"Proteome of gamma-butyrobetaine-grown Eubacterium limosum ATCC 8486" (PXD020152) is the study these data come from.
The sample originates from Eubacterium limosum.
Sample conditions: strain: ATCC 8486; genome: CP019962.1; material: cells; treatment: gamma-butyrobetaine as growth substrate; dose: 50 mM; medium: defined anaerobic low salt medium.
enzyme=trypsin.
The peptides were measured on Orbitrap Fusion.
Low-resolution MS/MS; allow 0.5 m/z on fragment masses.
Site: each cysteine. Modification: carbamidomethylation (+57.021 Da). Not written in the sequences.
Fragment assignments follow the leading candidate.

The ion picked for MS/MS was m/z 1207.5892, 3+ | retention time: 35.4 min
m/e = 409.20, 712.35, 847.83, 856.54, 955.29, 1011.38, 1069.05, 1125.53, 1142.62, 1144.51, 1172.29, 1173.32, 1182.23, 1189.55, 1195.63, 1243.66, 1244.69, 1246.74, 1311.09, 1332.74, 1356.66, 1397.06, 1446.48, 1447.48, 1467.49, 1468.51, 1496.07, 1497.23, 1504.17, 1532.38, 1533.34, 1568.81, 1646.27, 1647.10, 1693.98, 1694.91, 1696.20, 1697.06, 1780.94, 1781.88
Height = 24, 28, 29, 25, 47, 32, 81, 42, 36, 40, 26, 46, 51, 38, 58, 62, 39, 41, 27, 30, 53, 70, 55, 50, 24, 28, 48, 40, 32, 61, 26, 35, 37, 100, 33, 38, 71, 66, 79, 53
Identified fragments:
- y(3), 409.20
- b(8)-NH3, 712.35
- b(17)-H2O++, 847.83
- y(17)++, 955.29
- y(18)++, 1011.38
- y(19)++, 1069.05
- y(10), 1142.62
- y(21)++, 1182.23
- b(23)++, 1189.55
- y(11), 1243.66
- y(11) M+1, 1244.69
- y(22)++, 1246.74
- y(23)++, 1311.09
- y(12), 1356.66
- y(25)++, 1397.06
- y(27)++, 1504.17
- y(14), 1568.81
- y(31)++, 1647.10
- y(32)++, 1696.20
- y(16), 1780.94
- y(16) M+1, 1781.88
Possible sequences:
#1 QTVGGNGDVTAEELLN(+0.98)LKPDLVITSSDEDAEAYR	0.85
Mods: deamidation on N16
Elemental formula: C153H246N40O61
Explained intensity: 57%
Bond coverage: 16 of 33
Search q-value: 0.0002
Observed mass: 3619.746 Da
Residues the ladder does not order: Q1-T2, G4-G7, D8-V9, T10-A11, P19-D20, L21-V22, S25-E31, A32-R34